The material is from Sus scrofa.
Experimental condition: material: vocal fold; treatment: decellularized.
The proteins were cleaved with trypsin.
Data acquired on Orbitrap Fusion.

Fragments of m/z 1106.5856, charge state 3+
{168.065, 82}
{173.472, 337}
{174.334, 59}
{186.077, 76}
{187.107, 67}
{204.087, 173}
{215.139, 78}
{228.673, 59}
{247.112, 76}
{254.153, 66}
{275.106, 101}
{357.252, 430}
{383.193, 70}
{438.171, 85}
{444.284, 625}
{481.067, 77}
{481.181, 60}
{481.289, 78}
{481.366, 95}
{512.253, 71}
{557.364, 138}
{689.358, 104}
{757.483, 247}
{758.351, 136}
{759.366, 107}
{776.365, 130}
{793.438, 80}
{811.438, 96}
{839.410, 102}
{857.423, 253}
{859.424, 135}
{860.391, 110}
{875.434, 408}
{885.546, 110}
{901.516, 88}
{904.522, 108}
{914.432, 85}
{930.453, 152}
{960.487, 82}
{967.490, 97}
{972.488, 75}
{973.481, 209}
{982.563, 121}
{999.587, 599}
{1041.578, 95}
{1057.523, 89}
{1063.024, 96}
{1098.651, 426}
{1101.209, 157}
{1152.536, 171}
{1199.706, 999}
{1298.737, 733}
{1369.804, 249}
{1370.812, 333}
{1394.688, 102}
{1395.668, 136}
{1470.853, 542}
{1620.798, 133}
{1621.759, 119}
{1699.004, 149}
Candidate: GGLGSGM[Oxidation]SLVGGYGGPSGLGGITAVTVNQSLLSPLK - probable
PTMs: oxidation on M7
Calculated mass: 3316.7337 Da
Precursor mass error: +0.4 ppm
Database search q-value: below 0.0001
Precursor neutral mass: 3316.735 Da
Residues the ladder does not order: G1-L9, G11-Y13, G14-L19, G20-I22, A24-V25, S30-L31, P34-K36
Fragment assignments: y3 +PLK at 357.252, y4 +S at 444.284, y5 +L at 557.364, y7 +SL at 757.483, y8 +Q at 885.546, y9 +N at 999.587, y10 +V at 1098.651, y11 +T at 1199.706, y13 +AV at 1369.804, y14 +T at 1470.853, b9 at 776.365, b10 +V at 875.434, b13 +GGY at 1152.536, b19 at 1620.798, y9-17 at 982.563, b9-18 at 758.351, b10-64 at 811.438, b10-18 at 857.423, b11-18 at 914.432, internal IT at 215.139, y13 isotope at 1370.812